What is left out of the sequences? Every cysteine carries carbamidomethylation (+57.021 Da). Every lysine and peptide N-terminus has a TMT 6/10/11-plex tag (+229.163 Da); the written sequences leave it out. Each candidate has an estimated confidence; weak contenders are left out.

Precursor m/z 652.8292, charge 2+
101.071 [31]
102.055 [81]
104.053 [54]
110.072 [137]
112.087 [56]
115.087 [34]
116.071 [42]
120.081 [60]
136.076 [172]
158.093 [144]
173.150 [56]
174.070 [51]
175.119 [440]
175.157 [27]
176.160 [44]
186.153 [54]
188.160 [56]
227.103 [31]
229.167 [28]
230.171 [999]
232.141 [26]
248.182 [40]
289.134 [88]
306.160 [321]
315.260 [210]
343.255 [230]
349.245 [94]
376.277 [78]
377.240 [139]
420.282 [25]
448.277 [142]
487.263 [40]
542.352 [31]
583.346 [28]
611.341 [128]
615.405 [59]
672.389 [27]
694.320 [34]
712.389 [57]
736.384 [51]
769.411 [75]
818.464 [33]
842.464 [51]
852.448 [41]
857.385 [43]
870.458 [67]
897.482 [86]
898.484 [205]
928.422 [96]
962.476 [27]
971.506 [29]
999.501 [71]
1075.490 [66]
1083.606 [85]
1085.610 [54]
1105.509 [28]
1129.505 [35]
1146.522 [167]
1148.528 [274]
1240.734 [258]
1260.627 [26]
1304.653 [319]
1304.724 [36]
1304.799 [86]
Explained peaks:
ion	m/z
tag ion	230.171
y1	175.119
y2	306.160
precursor	1304.653
imm Y	136.076
y1-NH3	158.093
b2	448.277
b1	377.240
b3	611.341
y8	928.422
a1	349.245
y2-NH3	289.134
imm E	102.055
b5	769.411
b7	999.501
b6	870.458
imm F	120.081
b4	712.389
imm R-NH3	112.087
imm M	104.053
a6	842.464
y7	857.385
b6-H2O	852.448
y6	694.320
a7	971.506
a3	583.346
a2	420.282
Peptide matches: {"FAYTGTEMR": "99%"}
Error: +0.4 ppm
Matched intensity: 57%
Bond coverage: 8 of 8
Protein: Lys-63-specific deubiquitinase BRCC36 (BRCC3, P46736)
Location: 52-60
Order not fixed by the main ion series: none

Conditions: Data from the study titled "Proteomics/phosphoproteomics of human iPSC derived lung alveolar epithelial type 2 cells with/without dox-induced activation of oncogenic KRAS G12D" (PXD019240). The specimen is from Homo sapiens. The peptides come from proteins digested with trypsin. Data were collected on Q Exactive HF-X. Fragments with a clear isotope pattern were recalculated as singly charged ions.